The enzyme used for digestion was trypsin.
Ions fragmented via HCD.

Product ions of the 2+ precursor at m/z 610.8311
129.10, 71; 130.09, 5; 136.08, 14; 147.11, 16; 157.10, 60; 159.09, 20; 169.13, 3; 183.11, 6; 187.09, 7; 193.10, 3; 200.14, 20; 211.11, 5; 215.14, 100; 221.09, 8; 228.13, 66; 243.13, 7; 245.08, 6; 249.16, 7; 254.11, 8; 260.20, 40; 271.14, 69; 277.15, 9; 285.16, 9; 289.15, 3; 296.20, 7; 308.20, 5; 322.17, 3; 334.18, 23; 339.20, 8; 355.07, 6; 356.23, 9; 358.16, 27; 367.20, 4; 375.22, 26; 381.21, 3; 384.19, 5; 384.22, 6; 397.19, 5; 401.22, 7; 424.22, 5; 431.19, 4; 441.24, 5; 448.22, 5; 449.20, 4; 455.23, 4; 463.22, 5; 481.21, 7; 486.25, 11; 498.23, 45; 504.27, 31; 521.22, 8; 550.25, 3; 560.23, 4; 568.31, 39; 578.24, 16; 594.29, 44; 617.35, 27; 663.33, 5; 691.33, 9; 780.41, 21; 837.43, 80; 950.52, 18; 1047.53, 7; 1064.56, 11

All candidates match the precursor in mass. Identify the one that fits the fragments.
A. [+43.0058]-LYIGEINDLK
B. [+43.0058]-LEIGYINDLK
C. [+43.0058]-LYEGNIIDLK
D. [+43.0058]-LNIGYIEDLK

It's D: [+43.0058]-LNIGYIEDLK.

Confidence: near certain, 99%
Fragment ions:
mz,ion
129.10,a1
130.09,y1-NH3
136.08,immonium Y
147.11,y1
157.10,b1
193.10,GY-CO internal
200.14,NI-CO internal
215.14,IE-CO internal
221.09,GY internal
228.13,NI internal
243.13,IE internal
245.08,ED internal
249.16,YI-CO internal
254.11,b2-NH3
260.20,y2
271.14,b2
277.15,YI internal
285.16,NIG internal
334.18,IGY internal
356.23,a3
358.16,IED internal
367.20,b3-NH3
375.22,y3
384.22,b3
424.22,b4-NH3
441.24,b4
448.22,NIGY internal
463.22,GYIE internal
486.25,y4-H2O
504.27,y4
521.22,YIED internal
617.35,y5
780.41,y6
837.43,y7
950.52,y8
1047.53,y9-NH3
1064.56,y9